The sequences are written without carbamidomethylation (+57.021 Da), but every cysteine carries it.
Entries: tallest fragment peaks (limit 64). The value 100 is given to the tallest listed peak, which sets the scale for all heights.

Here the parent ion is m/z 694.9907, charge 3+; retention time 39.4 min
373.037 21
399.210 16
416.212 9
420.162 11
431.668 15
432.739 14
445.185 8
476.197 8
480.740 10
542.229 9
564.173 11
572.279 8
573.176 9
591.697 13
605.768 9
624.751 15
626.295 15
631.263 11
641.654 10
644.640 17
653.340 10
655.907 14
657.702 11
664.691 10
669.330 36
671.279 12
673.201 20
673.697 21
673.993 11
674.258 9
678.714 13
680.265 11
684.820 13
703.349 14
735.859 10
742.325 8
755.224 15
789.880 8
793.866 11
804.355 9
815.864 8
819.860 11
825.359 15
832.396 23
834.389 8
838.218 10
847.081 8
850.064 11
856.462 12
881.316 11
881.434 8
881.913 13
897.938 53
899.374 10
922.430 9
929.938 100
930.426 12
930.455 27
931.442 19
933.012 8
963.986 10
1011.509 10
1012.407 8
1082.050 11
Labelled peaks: y5 669.330 | y6 +Y 832.396 | y7++ +K 480.740 | y15++ 929.938 | b11++ 626.295 | b15++ 881.434 | y13-H2O++ 815.864 | y15-CH4SO++ 897.938 | PLDESE internal 671.279
ID: SHPLDESEIDKYLYAM[+15.9949]R
Estimated confidence: 90%
Other possibilities: nothing close
Molecular formula: C91H139N23O31S | Monoisotopic mass: 2081.9728 Da | Bond coverage: 5 of 16 | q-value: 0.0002 | Measured neutral mass: 2081.950 Da

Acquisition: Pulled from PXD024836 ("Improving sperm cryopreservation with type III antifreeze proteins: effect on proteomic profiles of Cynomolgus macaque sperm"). Experimental condition: organism: Macaca fascicularis; material: sperm. enzyme=trypsin. Run on timsTOF Pro.